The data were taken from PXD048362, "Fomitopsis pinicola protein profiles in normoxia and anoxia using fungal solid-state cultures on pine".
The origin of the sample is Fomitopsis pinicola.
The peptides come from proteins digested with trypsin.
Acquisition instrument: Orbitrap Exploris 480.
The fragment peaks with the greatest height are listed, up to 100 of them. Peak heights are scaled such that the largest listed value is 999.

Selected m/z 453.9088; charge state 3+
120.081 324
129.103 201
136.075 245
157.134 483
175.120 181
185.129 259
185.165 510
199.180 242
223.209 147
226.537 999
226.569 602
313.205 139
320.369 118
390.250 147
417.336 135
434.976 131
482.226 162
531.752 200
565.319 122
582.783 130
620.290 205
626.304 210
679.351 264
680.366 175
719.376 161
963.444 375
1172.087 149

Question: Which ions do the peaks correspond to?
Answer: 390.250: y(3), 620.290: y(5), 719.376: y(6), 963.444: y(8), 482.226: y(8)++, 531.752: y(9)++, 185.129: b(2), 129.103: y(1)-H2O, 157.134: a(2), 680.366: p++

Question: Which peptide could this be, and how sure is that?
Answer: {"ALIVDEVDDSRK": "high, 99%"}

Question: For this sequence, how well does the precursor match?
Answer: +0.3 ppm, based on a calculated m/z of 453.9087.

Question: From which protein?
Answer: PRTase-like protein (DAEQUDRAFT_716265, A0A165MGG3, Daedalea quercina), residues 103 to 114 (other genes whose proteins hold it: 1).